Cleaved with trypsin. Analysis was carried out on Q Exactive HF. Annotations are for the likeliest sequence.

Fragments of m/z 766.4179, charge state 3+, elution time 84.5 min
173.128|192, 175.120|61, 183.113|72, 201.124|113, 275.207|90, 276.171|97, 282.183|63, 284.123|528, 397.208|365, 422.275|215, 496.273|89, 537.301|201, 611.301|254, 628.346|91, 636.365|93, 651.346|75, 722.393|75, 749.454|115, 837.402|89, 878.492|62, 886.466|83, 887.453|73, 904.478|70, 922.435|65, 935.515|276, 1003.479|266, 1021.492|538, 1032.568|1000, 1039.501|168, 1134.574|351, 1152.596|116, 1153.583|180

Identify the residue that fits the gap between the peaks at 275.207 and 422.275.
A gap of 147.068 fits phenylalanine (F), residue mass 147.068.

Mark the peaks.
173.128 is a2 | 183.113 is b2-18 | 201.124 is b2 | 275.207 is y2 | 276.171 is int. FK | 282.183 is b3-18 | 284.123 is int. PGE | 397.208 is int. LPGE | 422.275 is y3 | 496.273 is b5-18 | 537.301 is y4 | 611.301 is int. PGELVD | 636.365 is y5 | 651.346 is b6 | 749.454 is y6 | 837.402 is b8 | 878.492 is y7 | 935.515 is y8 | 1021.492 is b10-18 | 1032.568 is y9 | 1039.501 is b10 | 1134.574 is b11-18 | 1152.596 is b11

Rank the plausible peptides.
VTVVDHADTTLLPGELVDFKK (99%)

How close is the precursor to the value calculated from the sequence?
With a calculated m/z of 766.4178, the error comes to +0.2 ppm.

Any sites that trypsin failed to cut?
No cut occurred after K20, so the count is 1.

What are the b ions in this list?
b2, b6, b8, b10 and b11.